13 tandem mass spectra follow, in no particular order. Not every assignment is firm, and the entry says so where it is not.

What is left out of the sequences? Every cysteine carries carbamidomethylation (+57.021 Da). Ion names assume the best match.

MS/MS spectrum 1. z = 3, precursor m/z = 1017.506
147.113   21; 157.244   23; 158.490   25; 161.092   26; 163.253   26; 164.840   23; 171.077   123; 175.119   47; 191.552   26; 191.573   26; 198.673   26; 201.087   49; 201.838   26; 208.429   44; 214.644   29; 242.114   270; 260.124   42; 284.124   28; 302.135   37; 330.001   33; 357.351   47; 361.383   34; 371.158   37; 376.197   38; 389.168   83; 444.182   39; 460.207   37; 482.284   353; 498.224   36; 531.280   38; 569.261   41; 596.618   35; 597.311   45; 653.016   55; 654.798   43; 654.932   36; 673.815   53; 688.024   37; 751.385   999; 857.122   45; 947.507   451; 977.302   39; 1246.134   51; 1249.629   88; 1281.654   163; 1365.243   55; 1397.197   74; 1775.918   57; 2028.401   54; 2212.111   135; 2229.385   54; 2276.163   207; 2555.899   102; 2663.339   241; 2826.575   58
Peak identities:
ion	m/z
y7	751.385
y9	947.507
y4	482.284
b3-H2O	242.114
y22	2276.163
b2-H2O	171.077
y12	1249.629
b4	389.168
int. AE	201.087
y1	175.119
y5	597.311
b3	260.124
y7²⁺	376.197
y10²⁺	531.280
b4-H2O	371.158
int. AET	302.135
int. AET-H2O	284.124
a2	161.092
Top hit: TSAETADVATSELLVNQASTNPVPGDGLHR
Confidence in the match: 90%
Formula: C127H208N38O49
Organism: Mus musculus
Measured neutral mass: 3049.496 Da

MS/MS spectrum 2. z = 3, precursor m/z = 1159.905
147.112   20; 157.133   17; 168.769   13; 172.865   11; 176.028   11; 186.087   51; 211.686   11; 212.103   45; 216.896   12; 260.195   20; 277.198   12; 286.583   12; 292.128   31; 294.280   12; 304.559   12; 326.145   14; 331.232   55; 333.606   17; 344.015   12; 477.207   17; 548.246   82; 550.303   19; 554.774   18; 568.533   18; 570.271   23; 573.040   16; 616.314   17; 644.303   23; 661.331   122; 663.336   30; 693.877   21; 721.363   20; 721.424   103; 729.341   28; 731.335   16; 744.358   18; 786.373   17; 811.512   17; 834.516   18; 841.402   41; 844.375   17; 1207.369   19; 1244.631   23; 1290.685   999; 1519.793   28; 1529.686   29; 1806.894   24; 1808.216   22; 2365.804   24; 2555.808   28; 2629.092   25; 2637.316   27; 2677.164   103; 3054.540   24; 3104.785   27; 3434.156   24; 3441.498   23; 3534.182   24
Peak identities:
ion	m/z
y11	1290.685
b6	661.331
y6	721.424
b5	548.246
y3	331.232
b2	186.087
int. PN	212.103
int. QY	292.128
int. PNNMI	570.271
b6-NH3	644.303
y12-NH3²⁺	693.877
y1	147.112
y2	260.195
b4	477.207
b7-NH3	731.335
int. PNN	326.145
Top hit: GQYQALSQDPNSLSNLDQDLPNNMIYQVAIK
Confidence in the match: 90%
Formula: C150H237N41O52S
Organism: Mus musculus
Measured neutral mass: 3476.693 Da

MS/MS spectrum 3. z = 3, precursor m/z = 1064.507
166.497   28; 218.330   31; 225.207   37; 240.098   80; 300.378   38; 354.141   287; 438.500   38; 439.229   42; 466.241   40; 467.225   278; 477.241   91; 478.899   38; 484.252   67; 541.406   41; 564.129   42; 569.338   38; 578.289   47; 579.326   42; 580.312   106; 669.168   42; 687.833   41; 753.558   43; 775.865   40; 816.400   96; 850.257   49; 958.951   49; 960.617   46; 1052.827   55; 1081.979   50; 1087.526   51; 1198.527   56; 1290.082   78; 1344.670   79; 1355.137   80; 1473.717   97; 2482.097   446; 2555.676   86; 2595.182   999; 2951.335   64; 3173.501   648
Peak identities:
ion	m/z
y25	2595.182
y24	2482.097
b3-NH3	354.141
b4-NH3	467.225
b5-NH3	580.312
y8	816.400
y5	477.241
b2-NH3	240.098
b4	484.252
y19²⁺	958.951
y6	578.289
b5-H2O	579.326
int. VTHT	439.229
b4-H2O	466.241
Top hit: QQNLILSYAEDETDVEGTVNGVTHTSTGGR
Confidence in the match: 60%
Measured neutral mass: 3190.499 Da

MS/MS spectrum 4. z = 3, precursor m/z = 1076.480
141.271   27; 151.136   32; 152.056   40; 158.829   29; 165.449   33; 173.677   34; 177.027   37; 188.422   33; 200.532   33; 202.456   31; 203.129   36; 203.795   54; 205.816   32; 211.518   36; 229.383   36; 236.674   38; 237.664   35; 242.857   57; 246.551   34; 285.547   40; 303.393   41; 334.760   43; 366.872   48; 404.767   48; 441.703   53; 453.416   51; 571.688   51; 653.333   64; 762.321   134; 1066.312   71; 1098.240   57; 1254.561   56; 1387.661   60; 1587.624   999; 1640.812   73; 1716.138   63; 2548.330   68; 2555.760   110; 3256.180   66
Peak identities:
ion	m/z
y15	1587.624
b18	1640.812
b15	1387.661
Top hit: FPPLGGGGGIGYEANPGVPPATM[Oxidation]SGSMM[Oxidation]GSDMR
Confidence in the match: 15%
Other candidates: FPPLGGGGGIGYEANPGVPPATM[Oxidation]SGSM[Oxidation]MGSDMR (confidence 15%); FPPLGGGGGIGYEANPGVPPATM[Oxidation]SGSMMGSDM[Oxidation]R (confidence 10%); FPPLGGGGGIGYEANPGVPPATMSGSMM[Oxidation]GSDM[Oxidation]R (confidence 5%)
Measured neutral mass: 3226.418 Da

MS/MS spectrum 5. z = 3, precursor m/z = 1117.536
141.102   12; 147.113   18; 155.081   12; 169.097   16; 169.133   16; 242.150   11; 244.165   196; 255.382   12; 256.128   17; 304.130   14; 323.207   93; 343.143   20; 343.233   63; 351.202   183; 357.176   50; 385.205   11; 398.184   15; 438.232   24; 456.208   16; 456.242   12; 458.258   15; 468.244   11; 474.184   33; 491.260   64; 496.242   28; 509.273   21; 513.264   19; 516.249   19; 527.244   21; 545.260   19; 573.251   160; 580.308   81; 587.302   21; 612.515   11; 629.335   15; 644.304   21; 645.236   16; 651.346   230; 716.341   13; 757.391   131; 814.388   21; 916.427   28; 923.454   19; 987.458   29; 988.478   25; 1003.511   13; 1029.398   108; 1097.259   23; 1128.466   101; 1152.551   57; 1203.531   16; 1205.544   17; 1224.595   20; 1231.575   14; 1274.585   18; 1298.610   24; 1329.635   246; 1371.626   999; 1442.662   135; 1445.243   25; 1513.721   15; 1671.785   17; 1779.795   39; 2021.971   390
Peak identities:
ion	m/z
y13	1371.626
y21	2021.971
b13	1329.635
y2	244.165
int. VPGP	351.202
int. PMGGMV	573.251
y14	1442.662
b7	757.391
y3	343.233
b3	357.176
int. PMGGM	474.184
y9	987.458
y8	916.427
b5-NH3	496.242
b4-H2O	438.232
int. PGPVSA	509.273
int. PASEAA	527.244
y5	587.302
int. PMGG	343.143
b5	513.264
y12	1274.585
y1	147.113
int. PAS	256.128
y17	1671.785
int. AP	169.097
int. PASEA	456.208
y11	1203.531
y4	458.258
y15	1513.721
y6	716.341
b4	456.242
int. AP-CO	141.102
int. PG	155.081
int. DVGL	385.205
b2	242.150
Top hit: IQDVGLMPMGGMVPGPVSAAAPASEAAEEEDVPK
Confidence in the match: 98%
Formula: C143H232N36O50S3
Organism: Mus musculus
Measured neutral mass: 3349.586 Da

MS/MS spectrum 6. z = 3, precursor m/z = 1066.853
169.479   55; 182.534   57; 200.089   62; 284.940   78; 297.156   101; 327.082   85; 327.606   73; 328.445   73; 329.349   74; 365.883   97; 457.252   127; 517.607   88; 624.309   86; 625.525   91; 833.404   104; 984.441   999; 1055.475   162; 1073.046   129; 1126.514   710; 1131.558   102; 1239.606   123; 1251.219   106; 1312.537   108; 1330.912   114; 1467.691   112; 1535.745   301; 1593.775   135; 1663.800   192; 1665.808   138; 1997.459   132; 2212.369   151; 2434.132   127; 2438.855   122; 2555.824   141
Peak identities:
ion	m/z
y10	984.441
y12	1126.514
y16	1535.745
b17	1663.800
y11	1055.475
y5	457.252
y13	1239.606
int. QAP	297.156
b13-NH3²⁺	624.309
Top hit: VAASPRPGAEEQAEAQAPAQLAAPEDADAGGPR
Confidence in the match: 60%
Measured neutral mass: 3197.537 Da

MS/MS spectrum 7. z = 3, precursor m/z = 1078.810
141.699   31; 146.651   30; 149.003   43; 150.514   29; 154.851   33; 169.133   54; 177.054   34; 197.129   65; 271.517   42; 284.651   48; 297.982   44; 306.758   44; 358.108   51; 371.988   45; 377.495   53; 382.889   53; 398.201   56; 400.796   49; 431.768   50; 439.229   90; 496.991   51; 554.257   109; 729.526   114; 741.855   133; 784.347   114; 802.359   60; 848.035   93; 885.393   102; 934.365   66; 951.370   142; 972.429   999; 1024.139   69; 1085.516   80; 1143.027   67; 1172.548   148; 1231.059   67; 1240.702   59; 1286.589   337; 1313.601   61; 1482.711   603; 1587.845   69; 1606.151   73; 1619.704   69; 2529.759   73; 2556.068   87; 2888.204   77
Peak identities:
ion	m/z
y8	972.429
y13	1482.711
y11	1286.589
y10	1172.548
b10	951.370
y13²⁺	741.855
y6	784.347
y4	554.257
y7	885.393
y3	439.229
y9	1085.516
int. PV	197.129
int. SPVN	398.201
int. PV-CO	169.133
Top hit: EAGGDFGSETPALSSSGDSPVNSLSTTEDTYR
Confidence in the match: 90%
Formula: C133H204N36O58
Organism: Mus musculus
Measured neutral mass: 3233.408 Da

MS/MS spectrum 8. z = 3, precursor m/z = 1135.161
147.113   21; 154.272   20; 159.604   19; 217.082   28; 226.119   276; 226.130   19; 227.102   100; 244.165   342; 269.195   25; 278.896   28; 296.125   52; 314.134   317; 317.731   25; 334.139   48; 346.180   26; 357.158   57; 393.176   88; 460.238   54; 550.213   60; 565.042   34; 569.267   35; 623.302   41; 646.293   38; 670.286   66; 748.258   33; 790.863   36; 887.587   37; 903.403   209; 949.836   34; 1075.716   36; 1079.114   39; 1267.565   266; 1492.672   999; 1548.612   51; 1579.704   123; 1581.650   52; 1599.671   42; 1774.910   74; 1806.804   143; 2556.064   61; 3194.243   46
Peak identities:
ion	m/z
y12	1492.672
y2	244.165
int. SPE	314.134
int. PQ	226.119
y10	1267.565
y15²⁺	903.403
y13	1579.704
int. PE	227.102
int. PESPQM	670.286
b5	550.213
int. PQM	357.158
y4	460.238
b15-NH3	1581.650
int. SPE-H2O	296.125
int. EGF	334.139
y5	623.302
b2	217.082
y1	147.113
Top hit: SEGFELYNNSAQNGSPESPQMPWTEYSEPK
Confidence in the match: 90%
Formula: C148H211N37O54S
Organism: Mus musculus
Measured neutral mass: 3402.461 Da

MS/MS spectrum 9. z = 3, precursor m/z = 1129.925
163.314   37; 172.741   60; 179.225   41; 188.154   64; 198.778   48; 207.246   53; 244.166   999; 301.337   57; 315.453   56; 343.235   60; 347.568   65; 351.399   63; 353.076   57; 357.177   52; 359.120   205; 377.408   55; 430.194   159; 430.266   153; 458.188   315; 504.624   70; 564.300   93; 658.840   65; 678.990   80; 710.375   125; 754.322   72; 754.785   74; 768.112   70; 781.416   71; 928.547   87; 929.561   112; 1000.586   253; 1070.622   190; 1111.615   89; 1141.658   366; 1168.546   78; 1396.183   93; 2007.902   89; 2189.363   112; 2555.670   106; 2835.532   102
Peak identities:
ion	m/z
y2	244.166
y12	1141.658
b5	458.188
b4	359.120
y11	1070.622
a5	430.194
y4	430.266
y9	928.547
y3	343.235
int. NLE	357.177
Top hit: GGEDVPLDSTPVPAQLSQNLEVAAATQVAVSVPK
Confidence in the match: 60%
Measured neutral mass: 3386.753 Da

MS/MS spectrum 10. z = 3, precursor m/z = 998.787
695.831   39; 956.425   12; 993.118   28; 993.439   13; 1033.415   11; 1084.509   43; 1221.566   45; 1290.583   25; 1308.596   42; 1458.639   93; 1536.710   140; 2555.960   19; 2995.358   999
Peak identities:
ion	m/z
b13	1536.710
y14	1458.639
b10	1221.566
b9	1084.509
b11	1308.596
b12-NH3²⁺	695.831
p-NH3³⁺	993.118
b11-H2O	1290.583
y10	1033.415
Top hit: FPDREENPVHSVEPSIQENGDEAGEGR
Confidence in the match: 60%
Measured neutral mass: 2993.339 Da

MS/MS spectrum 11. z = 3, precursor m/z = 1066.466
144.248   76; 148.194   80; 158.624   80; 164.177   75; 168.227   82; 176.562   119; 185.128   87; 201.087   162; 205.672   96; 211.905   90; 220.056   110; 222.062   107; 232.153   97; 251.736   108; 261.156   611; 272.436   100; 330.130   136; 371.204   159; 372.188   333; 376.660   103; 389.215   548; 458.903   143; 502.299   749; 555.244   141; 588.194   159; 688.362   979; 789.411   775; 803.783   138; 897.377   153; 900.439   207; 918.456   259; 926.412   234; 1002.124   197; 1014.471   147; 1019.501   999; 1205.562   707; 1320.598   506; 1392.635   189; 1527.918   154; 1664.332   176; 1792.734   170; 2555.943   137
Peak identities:
ion	m/z
y9	1019.501
y6	688.362
y7	789.411
y4	502.299
y11	1205.562
y2	261.156
y3	389.215
y12	1320.598
y3-NH3	372.188
y8	918.456
b9-NH3	926.412
y8-H2O	900.439
y17	1792.734
b2	201.087
y3-H2O	371.204
b10	1014.471
b3	330.130
int. LA	185.128
Top hit: EAELENSGLALYDGNDDADGETETGEIQNK
Confidence in the match: 90%
Formula: C130H201N35O59
Organism: Mus musculus
Measured neutral mass: 3196.376 Da

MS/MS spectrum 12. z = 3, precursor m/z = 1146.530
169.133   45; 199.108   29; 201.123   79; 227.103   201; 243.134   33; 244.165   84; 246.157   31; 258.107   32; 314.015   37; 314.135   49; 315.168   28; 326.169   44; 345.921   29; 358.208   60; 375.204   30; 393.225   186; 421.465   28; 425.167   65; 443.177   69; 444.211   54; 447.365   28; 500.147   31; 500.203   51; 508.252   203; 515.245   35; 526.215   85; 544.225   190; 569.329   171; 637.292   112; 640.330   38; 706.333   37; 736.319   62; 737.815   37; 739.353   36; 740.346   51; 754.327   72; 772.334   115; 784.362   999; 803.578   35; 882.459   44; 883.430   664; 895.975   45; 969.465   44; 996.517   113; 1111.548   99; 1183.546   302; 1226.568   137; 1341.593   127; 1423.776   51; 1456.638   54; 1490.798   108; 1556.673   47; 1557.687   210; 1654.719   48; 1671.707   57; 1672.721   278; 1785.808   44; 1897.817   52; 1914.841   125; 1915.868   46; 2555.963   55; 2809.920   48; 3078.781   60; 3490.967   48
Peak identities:
ion	m/z
y6	784.362
y7	883.430
y4	508.252
int. PE	227.103
int. PESET	544.225
y3	393.225
y10	1226.568
y11	1341.593
b7	772.334
y8	996.517
y5	637.292
y9	1111.548
a2	201.123
b7-H2O	754.327
int. PESE	443.177
y14	1671.707
int. DTNL	444.211
int. PES	314.135
y13	1556.673
b3	326.169
int. PVDTNL	640.330
int. IE	243.134
y2	246.157
int. TP	199.108
Top hit: EVPESETPVDTNLIELDTNDDDIVFEDFAR
Confidence in the match: 90%
Formula: C148H225N35O59
Organism: Mus musculus
Measured neutral mass: 3436.568 Da

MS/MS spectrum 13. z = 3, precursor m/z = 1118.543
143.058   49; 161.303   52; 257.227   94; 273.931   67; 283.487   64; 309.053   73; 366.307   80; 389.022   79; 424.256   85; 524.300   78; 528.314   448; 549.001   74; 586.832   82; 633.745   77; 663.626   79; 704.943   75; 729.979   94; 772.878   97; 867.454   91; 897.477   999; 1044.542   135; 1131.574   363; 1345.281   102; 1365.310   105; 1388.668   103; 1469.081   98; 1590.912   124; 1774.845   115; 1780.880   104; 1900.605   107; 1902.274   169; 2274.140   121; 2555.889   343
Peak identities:
ion	m/z
y10	897.477
y5	528.314
y12	1131.574
y11	1044.542
b18-H2O	1774.845
y17-NH3²⁺	772.878
int. PVVQ	424.256
b5	524.300
Top hit: EVPVVQPTAEEAGSSPVDQSAGSSFPGGSAPQGVK
Confidence in the match: 60%
Measured neutral mass: 3352.607 Da

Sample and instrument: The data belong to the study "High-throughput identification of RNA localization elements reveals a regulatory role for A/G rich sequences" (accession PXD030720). The material is from Mus musculus. The study identifies RNA sequence elements in mouse 3′ UTRs that direct transcripts to neurites, using a massively parallel reporter assay in neuronal cell lines. Proteins binding the identified localization elements were found by pull-down with desthiobiotinylated RNA probes from lysates of differentiated CAD or N2a cells, followed by LC-MS/MS. Enzymatic digestion was performed using trypsin. The instrument in this experiment was Q Exactive HF. Where isotope peaks gave a fragment's charge, it was converted to its singly charged m/z.